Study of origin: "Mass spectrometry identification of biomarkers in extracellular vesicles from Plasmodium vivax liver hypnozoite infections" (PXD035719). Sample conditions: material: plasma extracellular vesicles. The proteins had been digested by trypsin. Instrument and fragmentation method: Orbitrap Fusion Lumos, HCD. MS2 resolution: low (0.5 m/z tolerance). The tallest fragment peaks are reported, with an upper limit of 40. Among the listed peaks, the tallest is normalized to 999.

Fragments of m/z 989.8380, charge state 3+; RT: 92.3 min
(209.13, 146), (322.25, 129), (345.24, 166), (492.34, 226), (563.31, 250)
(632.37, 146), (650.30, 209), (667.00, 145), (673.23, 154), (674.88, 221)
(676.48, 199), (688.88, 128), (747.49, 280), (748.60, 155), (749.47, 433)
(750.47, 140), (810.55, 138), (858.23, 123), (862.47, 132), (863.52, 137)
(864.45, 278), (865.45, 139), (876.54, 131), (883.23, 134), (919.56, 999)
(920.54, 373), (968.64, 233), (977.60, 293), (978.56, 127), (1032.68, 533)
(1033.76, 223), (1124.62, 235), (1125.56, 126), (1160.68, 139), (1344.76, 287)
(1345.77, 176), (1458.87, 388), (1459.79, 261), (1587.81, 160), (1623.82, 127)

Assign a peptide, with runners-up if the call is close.
AHLQSLVDLM(ox)QQEGGPSQIGDALAFAVR, 0.99

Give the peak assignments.
209.13 b2 | 322.25 b3 | 345.24 y3 | 492.34 y4 | 563.31 y5 | 632.37 b6-18 | 650.30 b6 | 673.23 y13^2 | 676.48 y6 | 747.49 y7 | 748.60 y7 M+1 | 749.47 b7 | 750.47 b7 M+1 | 862.47 y8 | 864.45 b8 | 865.45 b8 M+1 | 919.56 y9 | 920.54 y9 M+1 | 968.64 b18^2 | 977.60 b9 | 978.56 b9 M+1 | 1032.68 y10 | 1033.76 y10 M+1 | 1124.62 b10 | 1125.56 b10 M+1 | 1160.68 y11 | 1344.76 y13 | 1345.77 y13 M+1 | 1458.87 y15 | 1459.79 y15 M+1 | 1587.81 y16 | 1623.82 b15